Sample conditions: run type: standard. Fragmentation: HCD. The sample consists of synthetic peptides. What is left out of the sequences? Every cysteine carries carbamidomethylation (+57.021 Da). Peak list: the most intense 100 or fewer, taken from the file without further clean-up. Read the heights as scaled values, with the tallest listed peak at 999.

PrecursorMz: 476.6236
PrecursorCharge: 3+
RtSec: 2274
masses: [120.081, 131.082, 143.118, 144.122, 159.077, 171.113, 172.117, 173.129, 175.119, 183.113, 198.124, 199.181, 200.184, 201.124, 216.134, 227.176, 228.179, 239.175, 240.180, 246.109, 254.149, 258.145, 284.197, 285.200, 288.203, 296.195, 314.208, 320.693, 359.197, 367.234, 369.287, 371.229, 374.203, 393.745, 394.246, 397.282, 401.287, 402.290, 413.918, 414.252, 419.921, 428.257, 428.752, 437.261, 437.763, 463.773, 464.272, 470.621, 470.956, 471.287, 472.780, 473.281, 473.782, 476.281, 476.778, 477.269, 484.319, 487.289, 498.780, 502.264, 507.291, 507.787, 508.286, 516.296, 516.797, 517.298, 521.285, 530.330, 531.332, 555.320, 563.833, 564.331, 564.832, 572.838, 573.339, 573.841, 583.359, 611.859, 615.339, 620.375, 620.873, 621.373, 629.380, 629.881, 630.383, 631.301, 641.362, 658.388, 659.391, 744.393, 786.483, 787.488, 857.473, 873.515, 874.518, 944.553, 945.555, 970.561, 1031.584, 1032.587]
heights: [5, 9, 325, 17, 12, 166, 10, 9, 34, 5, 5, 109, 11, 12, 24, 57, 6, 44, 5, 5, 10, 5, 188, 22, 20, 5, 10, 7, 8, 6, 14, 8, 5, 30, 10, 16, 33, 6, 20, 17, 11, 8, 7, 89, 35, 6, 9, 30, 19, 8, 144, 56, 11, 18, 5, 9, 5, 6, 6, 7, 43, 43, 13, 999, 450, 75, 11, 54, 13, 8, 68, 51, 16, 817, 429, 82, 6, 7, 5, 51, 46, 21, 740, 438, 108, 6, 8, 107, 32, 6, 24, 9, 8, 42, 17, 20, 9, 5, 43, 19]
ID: GLLLSASKQELLR
Probability correct: 99%
Alternatives: -
PTMs: none | Mass error: -1.3 ppm | Share of listed intensity explained: 96% | Bonds covered: 11 of 12
Ion assignments: internal SA-CO (131.08) | a2 (143.12) | a2 M+1 (144.12) | internal SA (159.08) | b2 (171.11) | b2 M+1 (172.12) | internal LS-CO (173.13) | y1 (175.12) | internal LS-H2O (183.11) | internal SK-H2O (198.12) | internal LL-CO (199.18) | internal LL-CO M+1 (200.18) | internal LS (201.12) | internal SK (216.13) | internal LL (227.18) | internal LL M+1 (228.18) | internal SAS (246.11) | b3 (284.20) | b3 M+1 (285.20) | y2 (288.20) | internal LLS-H2O (296.20) | internal LLS (314.21) | y5-H2O^2 (320.69) | a4 (369.29) | internal SASK (374.20) | y6^2 (393.75) | y6^2 M+1 (394.25) | b4 (397.28) | y3 (401.29) | y3 M+1 (402.29) | y11^3 (419.92) | y7-H2O^2 (428.26) | y7-NH3^2 (428.75) | y7^2 (437.26) | y7^2 M+1 (437.76) | y8-H2O^2 (463.77) | precursor-H2O^3 (470.62) | precursor-H2O^3 M+1 (470.96) | precursor-H2O^3 M+2 (471.29) | y8^2 (472.78) | y8^2 M+1 (473.28) | y8^2 M+2 (473.78) | y9-H2O^2 (507.29) | y9-NH3^2 (507.79) | y9-NH3^2 M+1 (508.29) | y9^2 (516.30) | y9^2 M+1 (516.80) | y9^2 M+2 (517.30) | y4 (530.33) | y4 M+1 (531.33) | y10-H2O^2 (563.83) | y10-H2O^2 M+1 (564.33) | y10-H2O^2 M+2 (564.83) | y10^2 (572.84) | y10^2 M+1 (573.34) | y10^2 M+2 (573.84) | y11-H2O^2 (620.38) | y11-H2O^2 M+1 (620.87) | y11-H2O^2 M+2 (621.37) | y11^2 (629.38) | y11^2 M+1 (629.88) | y11^2 M+2 (630.38) | y5-NH3 (641.36) | y5 (658.39) | y5 M+1 (659.39) | y6 (786.48) | y6 M+1 (787.49) | y7 (873.52) | y7 M+1 (874.52) | y8 (944.55) | y8 M+1 (945.56) | y9 (1031.58) | y9 M+1 (1032.59)